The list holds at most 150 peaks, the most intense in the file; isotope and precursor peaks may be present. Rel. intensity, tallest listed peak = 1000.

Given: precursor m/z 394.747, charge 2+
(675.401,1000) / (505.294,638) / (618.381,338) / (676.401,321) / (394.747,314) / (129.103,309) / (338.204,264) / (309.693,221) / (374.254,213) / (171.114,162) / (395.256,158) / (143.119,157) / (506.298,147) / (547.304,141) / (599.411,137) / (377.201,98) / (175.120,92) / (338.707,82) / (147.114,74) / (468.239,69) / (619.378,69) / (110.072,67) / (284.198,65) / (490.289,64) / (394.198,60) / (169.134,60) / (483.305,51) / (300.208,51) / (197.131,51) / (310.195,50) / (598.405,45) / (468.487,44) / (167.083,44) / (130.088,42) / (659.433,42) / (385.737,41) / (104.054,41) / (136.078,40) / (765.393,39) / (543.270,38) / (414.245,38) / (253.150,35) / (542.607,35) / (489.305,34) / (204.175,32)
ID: LGLMARK
P(correct): 98%
Mods: none; Chemical formula: C34H65N11O8S; Theoretical neutral mass: 787.4738 Da; Bonds covered: 5 of 6; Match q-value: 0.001; Protein: L-serine deaminase (DEACI_0847, A0A8S0WQN3); Location: 28-34; Species: Acididesulfobacillus acetoxydans; Neutral mass: 787.479 Da; Stretches of unproven order: A5-R6
What each peak is: 147.11 = y1 +K; 374.25 = y3 +AR; 505.29 = y4 +M; 253.15 = y4^2; 618.38 = y5 +L; 309.69 = y5^2; 675.40 = y6 +G; 338.20 = y6^2; 171.11 = b2 +LG; 284.20 = b3 +L; 129.10 = y1-18; 130.09 = y1-17; 143.12 = a2; 394.75 = parent^2; 104.05 = immonium M; 310.20 = y5^2 iso1; 338.71 = y6^2 iso1; 506.30 = y4 iso1; 676.40 = y6 iso1

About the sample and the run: Sample species: Acididesulfobacillus acetoxydans. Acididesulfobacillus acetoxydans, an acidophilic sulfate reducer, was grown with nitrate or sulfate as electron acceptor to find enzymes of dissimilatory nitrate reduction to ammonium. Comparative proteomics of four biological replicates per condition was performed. The sample: strain: DSM 29876; material: cells; medium: anoxic basal medium with glycerol and yeast extract; time: mid-exponential phase; treatment: sulfate as electron acceptor (20 mM sulfate). The peptides come from proteins digested with trypsin. Fragmentation was carried out by HCD, with Orbitrap Exploris 480 as the instrument.